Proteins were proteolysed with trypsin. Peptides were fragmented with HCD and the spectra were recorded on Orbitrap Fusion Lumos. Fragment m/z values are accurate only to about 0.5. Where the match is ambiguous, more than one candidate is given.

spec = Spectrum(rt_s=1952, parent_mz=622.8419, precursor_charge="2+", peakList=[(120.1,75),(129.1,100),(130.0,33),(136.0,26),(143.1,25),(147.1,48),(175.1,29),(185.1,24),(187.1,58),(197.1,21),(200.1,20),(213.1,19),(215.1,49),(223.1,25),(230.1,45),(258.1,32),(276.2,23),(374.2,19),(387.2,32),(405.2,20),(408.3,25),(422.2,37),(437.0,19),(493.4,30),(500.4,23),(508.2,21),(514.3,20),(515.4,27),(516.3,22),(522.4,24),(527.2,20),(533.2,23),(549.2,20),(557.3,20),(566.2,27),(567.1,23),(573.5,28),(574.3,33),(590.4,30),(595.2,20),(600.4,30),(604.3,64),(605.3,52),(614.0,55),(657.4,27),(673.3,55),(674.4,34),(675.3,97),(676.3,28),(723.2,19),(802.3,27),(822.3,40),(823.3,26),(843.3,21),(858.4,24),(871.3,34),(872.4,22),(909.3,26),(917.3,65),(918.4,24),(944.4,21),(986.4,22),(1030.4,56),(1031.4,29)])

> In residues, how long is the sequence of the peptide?
11 amino acid residues.

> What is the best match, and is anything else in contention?
1. LTLDEPSDVKK [0.99]

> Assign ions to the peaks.
y1 = 147.1 | y3 = 374.2 | y6 = 673.3 | y7 = 802.3 | y8 = 917.3 | y9 = 1030.4 | b2 = 215.1 | b8 = 871.3 | y1-H2O = 129.1 | b2-H2O = 197.1 | a2 = 187.1 | a8 = 843.3 | p-H2O++ = 614.0 | b8 isotope = 872.4 | y8 isotope = 918.4 | y9 isotope = 1031.4

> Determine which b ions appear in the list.
b2 and b8.